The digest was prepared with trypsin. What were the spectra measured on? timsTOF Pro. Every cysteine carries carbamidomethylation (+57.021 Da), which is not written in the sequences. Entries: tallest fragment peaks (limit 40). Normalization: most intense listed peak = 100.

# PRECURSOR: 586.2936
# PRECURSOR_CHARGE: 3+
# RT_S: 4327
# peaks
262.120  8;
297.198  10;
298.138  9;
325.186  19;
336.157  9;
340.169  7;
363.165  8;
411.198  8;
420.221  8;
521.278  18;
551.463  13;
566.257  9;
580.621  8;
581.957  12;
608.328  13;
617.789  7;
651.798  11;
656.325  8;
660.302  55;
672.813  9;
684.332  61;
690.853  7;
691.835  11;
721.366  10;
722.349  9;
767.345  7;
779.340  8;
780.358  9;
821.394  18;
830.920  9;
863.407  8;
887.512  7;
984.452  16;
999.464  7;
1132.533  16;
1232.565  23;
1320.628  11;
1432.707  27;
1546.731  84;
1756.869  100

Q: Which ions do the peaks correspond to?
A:
m/z 420.221: y3 +SWK
m/z 521.278: y4 +T
m/z 684.332: y5 +Y
m/z 821.394: y6 +H
m/z 411.198: y6^2
m/z 984.452: y7 +Y
m/z 566.257: y8^2 +F
m/z 1232.565: y9 +T
m/z 660.302: y10^2 +S
m/z 1546.731: y12 +NI
m/z 325.186: b3 +PIN
m/z 651.798: y10-17^2
m/z 608.328: b6-18
m/z 1320.628: b11-17
m/z 580.621: precursor-17^3
m/z 1756.869: precursor
m/z 336.157: int. STF

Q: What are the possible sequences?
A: PINISTFYHYTSWK
Conf.: 99%

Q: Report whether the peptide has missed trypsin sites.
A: Zero missed sites.

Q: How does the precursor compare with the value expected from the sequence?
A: -1.8 ppm, based on a calculated m/z of 586.2946.